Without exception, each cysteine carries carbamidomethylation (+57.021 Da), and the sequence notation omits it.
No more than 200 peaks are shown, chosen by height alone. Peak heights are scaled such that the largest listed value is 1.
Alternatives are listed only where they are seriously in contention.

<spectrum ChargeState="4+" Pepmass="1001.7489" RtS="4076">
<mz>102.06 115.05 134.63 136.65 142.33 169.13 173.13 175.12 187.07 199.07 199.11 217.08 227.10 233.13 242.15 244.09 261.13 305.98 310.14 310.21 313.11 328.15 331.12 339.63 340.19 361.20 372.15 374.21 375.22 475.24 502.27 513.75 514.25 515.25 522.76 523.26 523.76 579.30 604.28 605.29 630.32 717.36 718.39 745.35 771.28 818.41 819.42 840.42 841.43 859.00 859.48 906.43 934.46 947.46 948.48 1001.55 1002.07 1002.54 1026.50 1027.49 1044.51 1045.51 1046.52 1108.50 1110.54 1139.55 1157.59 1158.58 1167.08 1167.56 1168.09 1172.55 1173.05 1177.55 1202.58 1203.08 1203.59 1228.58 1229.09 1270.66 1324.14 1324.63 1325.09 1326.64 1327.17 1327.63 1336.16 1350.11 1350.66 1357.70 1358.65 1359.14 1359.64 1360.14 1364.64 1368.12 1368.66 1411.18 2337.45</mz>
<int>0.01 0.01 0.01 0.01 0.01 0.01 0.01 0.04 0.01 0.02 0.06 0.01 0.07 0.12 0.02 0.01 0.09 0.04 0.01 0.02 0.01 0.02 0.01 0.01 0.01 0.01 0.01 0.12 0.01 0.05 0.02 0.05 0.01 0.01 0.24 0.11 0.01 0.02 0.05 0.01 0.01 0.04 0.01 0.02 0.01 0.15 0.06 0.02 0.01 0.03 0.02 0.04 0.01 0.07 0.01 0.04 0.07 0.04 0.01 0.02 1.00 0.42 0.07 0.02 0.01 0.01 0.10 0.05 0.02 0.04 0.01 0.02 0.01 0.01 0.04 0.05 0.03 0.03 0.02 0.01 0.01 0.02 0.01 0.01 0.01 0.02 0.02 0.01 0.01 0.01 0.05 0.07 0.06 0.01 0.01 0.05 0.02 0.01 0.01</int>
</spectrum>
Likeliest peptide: M(+15.99)LLQQDLSSYKFPHLQNCLAGGESLLPETLENWR
Certainty: 99%
Modifications: oxidation on M1
Chemical formula: C177H275N47O55S2
Backbone bonds with an ion: 18 of 33
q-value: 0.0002
Protein match: Acyl-coenzyme A synthetase ACSM2B, mitochondrial (ACSM2B, Q68CK6)
Protein positions: 317-350
Protein's organism: Homo sapiens
Fragment annotation: 102.06 is Imm-E | 115.05 is GG internal | 175.12 is y1 | 187.07 is GE internal | 199.07 is ES-H2O internal | 199.11 is PE-CO internal | 217.08 is ES internal | 227.10 is PE internal | 233.13 is a2 | 242.15 is LQ internal | 244.09 is QD internal | 261.13 is b2 | 310.14 is PET-H2O internal | 310.21 is b3-CH4SO | 328.15 is PET internal | 331.12 is GGES internal | 361.20 is y2 | 372.15 is QQD internal | 374.21 is b3 | 375.22 is b3 13C | 475.24 is y3 | 502.27 is b4 | 513.75 is y8-H2O(2+) | 514.25 is y8-H2O(2+) 13C | 522.76 is y8(2+) | 523.26 is y8(2+) 13C | 523.76 is y8(2+) 13C2 | 579.30 is y9(2+) | 604.28 is y4 | 605.29 is y4 13C | 630.32 is b5 | 717.36 is y5 | 745.35 is b6 | 818.41 is y6 | 819.42 is y6 13C | 947.46 is y7 | 1026.50 is y8-H2O | 1027.49 is y8-NH3 | 1044.51 is y8 | 1045.51 is y8 13C | 1046.52 is y8 13C2 | 1110.54 is b18(2+) | 1157.59 is y9 | 1167.08 is b19(2+) | 1177.55 is b10-H2O | 1202.58 is b20(2+) | 1203.08 is b20(2+) 13C | 1203.59 is b20(2+) 13C2 | 1324.14 is b23(2+) | 1324.63 is b23(2+) 13C | 1357.70 is y11 | 1358.65 is b24-H2O(2+) | 1359.14 is b24-H2O(2+) 13C | 1359.64 is b24-H2O(2+) 13C2 | 1360.14 is b24-H2O(2+) 13C3

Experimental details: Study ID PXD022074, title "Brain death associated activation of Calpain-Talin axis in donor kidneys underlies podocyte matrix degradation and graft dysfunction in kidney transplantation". This one is from Homo sapiens. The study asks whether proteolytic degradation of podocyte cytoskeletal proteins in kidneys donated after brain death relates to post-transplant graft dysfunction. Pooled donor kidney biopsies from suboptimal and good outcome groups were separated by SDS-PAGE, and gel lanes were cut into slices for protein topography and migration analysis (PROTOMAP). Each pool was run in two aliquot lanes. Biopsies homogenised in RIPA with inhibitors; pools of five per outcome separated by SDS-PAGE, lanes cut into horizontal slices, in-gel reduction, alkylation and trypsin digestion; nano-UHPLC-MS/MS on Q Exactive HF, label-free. Sample details: run type: fraction series; material: kidney cortex biopsy, pooled; fraction: gel slice 12. Digestion of the proteins employed trypsin. Recorded on Q Exactive HF.